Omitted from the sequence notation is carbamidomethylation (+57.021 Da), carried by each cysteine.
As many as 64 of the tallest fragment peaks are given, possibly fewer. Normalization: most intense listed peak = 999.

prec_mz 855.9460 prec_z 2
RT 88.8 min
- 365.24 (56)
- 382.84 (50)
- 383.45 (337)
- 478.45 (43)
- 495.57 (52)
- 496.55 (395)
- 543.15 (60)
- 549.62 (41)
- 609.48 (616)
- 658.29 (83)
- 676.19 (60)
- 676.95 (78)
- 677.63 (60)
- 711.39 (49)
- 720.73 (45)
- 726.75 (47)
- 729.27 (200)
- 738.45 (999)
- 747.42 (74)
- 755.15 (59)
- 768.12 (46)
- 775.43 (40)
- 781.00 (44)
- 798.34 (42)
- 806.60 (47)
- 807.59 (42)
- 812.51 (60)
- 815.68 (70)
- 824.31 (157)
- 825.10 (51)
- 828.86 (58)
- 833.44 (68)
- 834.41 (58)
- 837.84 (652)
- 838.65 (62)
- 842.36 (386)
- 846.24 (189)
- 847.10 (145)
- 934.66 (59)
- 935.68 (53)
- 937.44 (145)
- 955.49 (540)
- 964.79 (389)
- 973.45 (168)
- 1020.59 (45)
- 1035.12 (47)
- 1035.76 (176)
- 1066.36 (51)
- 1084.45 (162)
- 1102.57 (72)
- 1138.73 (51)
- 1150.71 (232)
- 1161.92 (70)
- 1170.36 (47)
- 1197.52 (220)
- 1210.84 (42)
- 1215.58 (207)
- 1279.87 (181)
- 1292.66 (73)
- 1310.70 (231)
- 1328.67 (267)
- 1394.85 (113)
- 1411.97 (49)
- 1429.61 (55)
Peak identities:
- 738.45: y6
- 609.48: y5
- 955.49: b10-H2O
- 496.55: y4
- 964.79: y8
- 842.36: b9-H2O
- 383.45: y3
- 1328.67: b13
- 1150.71: y10
- 1310.70: b13-H2O
- 1197.52: b12-H2O
- 1215.58: b12
- 729.27: b8-H2O
- 1279.87: y11
- 1035.76: y9
- 973.45: b10
- 1084.45: b11-H2O
- 1394.85: y12
- 658.29: b7-H2O
- 747.42: b8
- 1102.57: b11
- 676.19: b7
- 543.15: b6-H2O
- 365.24: y3-H2O
- 1429.61: b14
- 478.45: y4-H2O
Potential peptides: {"GTGTDEDALIEILTTR(+6)": "very strong, 99%"}
Formula: C65[13C]6H121N19O29; Theoretical neutral mass: 1709.8779 Da; Precursor error: -0.3 ppm; Explained intensity: 67%; Bonds covered: 10 of 15; Residues whose order the peaks leave open: G1-T4, T15-R16

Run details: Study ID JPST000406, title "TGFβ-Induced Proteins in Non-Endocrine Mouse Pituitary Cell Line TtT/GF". Biological source: Mus musculus. Enzymatic digestion was performed using trypsin. Acquired on LTQ Orbitrap. The fragment scans are low resolution (about ±0.5 m/z).